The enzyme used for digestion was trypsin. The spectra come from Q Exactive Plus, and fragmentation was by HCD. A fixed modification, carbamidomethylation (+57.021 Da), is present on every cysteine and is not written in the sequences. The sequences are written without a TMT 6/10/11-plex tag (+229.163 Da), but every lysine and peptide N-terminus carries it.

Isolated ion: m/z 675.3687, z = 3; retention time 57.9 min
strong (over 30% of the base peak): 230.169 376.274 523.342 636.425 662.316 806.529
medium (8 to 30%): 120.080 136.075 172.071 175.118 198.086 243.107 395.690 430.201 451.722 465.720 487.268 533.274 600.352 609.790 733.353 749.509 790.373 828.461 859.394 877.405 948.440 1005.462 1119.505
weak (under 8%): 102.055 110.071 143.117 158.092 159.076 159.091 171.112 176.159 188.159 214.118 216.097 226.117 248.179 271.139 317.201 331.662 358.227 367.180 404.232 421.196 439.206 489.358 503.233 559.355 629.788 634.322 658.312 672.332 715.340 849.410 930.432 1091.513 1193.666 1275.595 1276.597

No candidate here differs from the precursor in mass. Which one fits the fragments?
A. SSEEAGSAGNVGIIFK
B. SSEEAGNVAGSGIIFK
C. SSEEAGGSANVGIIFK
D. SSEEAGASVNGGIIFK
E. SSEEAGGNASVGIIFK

Candidate A: SSEEAGSAGNVGIIFK. Matching the b and y ions to the spectrum gives 16 for A, 12 for B, 14 for C, 13 for D and 13 for E.

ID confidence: very high
Peak identities: 523.34: y2; 230.17: whole tag; 376.27: y1; 636.43: y3; 806.53: y5; 662.32: b4; 733.35: b5; 790.37: b6; 877.41: b7; 859.39: b7-H2O; 1119.51: b10; 1005.46: b9; 533.27: b3; 198.09: int AGS-H2O; 243.11: int AGN; 120.08: F immonium; 948.44: b8; 172.07: int GN; 749.51: y4; 317.20: b1; 271.14: int GNV; 143.12: int GI-CO; 214.12: int NV; 1276.60: b12 isotope; 1275.60: b12; 159.08: int SA; 634.32: a4; 404.23: b2; 849.41: a7; 102.06: E immonium; 930.43: b8-H2O; 216.10: int AGS; 715.34: b5-H2O; 171.11: int GI; 1091.51: a10